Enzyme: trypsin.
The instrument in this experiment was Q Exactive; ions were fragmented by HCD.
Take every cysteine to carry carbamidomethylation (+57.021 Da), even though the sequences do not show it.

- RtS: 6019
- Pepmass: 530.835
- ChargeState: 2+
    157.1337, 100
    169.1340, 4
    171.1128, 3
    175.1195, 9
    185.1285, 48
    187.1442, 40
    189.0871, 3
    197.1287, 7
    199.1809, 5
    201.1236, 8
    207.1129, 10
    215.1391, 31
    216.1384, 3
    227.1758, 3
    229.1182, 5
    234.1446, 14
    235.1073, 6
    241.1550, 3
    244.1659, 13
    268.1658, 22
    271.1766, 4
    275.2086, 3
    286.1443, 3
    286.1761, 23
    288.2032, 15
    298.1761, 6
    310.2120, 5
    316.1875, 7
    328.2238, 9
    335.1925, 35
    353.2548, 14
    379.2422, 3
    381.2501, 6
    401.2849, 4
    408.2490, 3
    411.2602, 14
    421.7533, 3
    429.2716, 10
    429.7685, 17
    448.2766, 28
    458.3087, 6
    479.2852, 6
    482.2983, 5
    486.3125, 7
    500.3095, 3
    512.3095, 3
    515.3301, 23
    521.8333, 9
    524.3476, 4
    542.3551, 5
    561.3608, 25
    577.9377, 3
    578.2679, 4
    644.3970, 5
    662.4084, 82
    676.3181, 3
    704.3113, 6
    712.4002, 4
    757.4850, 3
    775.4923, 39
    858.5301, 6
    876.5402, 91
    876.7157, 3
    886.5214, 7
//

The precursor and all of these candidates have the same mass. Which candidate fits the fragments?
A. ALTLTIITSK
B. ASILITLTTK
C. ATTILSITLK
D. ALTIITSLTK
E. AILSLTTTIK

(A)
Match counts for b and y ions: 10 for A, 0 for B, 2 for C, 6 for D and 2 for E.

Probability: 99%
Ions assigned: 157.13: a2, 185.13: b2, 187.14: int LT-CO, 189.09: int TS, 197.13: int LT-H2O, 199.18: int II-CO, 215.14: int LT, 227.18: int II, 234.14: y2, 268.17: b3-H2O, 286.18: b3, 298.18: int TLT-H2O, 310.21: int LTL-H2O, 316.19: int TLT, 328.22: int LTL, 335.19: y3, 379.24: y7-H2O++, 381.25: b4-H2O, 429.27: int LTLT, 429.77: y8-H2O++, 448.28: y4, 482.30: b5-H2O, 486.31: y9-H2O++, 500.31: b5, 521.83: prec-H2O++, 561.36: y5, 644.40: y6-H2O, 662.41: y6, 757.49: y7-H2O, 775.49: y7, 858.53: y8-H2O, 876.54: y8